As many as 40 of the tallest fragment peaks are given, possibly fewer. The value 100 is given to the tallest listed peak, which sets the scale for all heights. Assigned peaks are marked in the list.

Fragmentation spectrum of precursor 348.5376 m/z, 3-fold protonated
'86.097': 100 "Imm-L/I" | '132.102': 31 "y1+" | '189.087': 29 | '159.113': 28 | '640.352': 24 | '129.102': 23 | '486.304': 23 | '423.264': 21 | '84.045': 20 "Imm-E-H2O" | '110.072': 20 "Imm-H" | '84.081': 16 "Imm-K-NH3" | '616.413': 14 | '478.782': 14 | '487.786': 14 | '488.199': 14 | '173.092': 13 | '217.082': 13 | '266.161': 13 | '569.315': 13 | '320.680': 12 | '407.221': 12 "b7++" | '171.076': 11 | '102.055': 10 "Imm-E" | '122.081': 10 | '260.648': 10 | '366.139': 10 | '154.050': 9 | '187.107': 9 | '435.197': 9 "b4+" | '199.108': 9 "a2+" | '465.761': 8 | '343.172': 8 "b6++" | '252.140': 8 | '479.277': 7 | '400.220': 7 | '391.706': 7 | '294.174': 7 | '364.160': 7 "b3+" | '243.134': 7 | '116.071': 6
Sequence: PEHAIHKVL
Match confidence: very strong, 99%
Runners-up: none in contention
Elemental formula: C48H78N14O12; Error: -1.3 ppm; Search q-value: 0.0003; Source protein: DNA replication licensing factor MCM5 (MCM5, P33992); Location: 704-712; Species: Homo sapiens; Observed mass: 1042.591 Da

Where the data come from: Sample origin: Homo sapiens. The study asks how the aminopeptidase ERAP2 shapes the peptide repertoire presented by HLA-B*40:02, an MHC class I allele linked to ankylosing spondylitis. HLA-B*40:02-bound peptides from wild-type and CRISPR ERAP2-knockout C1R-B*40:02 transfectant cells were compared by label-free quantitative LC-MS/MS, with three independent preparations per cell line. Recorded for this sample: strain: HMy2.C1R transfected with HLA-B*40:02; material: B lymphoblastoid cells; extract: HLA class I-bound peptides (W6/32 immunoaffinity, acid elution). Data were acquired on peptides that had not been treated with a protease. The spectra come from Q Exactive, and fragmentation was by HCD.